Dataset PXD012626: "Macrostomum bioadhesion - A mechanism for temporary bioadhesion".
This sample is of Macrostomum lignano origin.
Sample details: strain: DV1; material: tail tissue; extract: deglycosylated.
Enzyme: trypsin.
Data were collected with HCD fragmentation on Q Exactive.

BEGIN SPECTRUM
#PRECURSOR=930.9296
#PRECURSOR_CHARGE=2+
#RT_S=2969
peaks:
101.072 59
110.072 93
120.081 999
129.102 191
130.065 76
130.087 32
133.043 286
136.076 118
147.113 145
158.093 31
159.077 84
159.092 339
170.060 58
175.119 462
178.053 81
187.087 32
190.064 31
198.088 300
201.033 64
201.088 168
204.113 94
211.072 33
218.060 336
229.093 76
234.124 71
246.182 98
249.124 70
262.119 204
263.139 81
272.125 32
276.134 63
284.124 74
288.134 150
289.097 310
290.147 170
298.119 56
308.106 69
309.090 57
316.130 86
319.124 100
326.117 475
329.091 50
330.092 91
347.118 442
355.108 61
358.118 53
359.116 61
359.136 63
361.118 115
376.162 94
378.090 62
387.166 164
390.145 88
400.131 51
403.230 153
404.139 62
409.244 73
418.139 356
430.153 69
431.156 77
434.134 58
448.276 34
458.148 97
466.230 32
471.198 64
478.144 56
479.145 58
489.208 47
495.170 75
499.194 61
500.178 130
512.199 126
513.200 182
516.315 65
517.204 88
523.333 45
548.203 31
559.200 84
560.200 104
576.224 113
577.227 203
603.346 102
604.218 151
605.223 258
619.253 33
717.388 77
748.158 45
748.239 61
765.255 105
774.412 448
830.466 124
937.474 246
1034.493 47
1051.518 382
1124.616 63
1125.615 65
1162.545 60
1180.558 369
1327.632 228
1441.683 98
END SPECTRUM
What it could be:
1. GTFNNFENYGNSLLDR, 99%
Matched intensity: 34%
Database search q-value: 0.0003
Neutral mass: 1859.845 Da
Explained peaks: y1 = 175.12, y2 = 290.15, y3 = 403.23, y4 = 516.32, y5 = 603.35, y6 = 717.39, y7 = 774.41, y8 = 937.47, y9 = 1051.52, y10 = 1180.56, y11 = 1327.63, y12 = 1441.68, b2 = 159.08, y1-NH3 = 158.09, y9-NH3 = 1034.49, y10-H2O = 1162.55, b3-H2O = 288.13, b5-NH3 = 517.20, FNN internal = 376.16, F immonium = 120.08, Y immonium = 136.08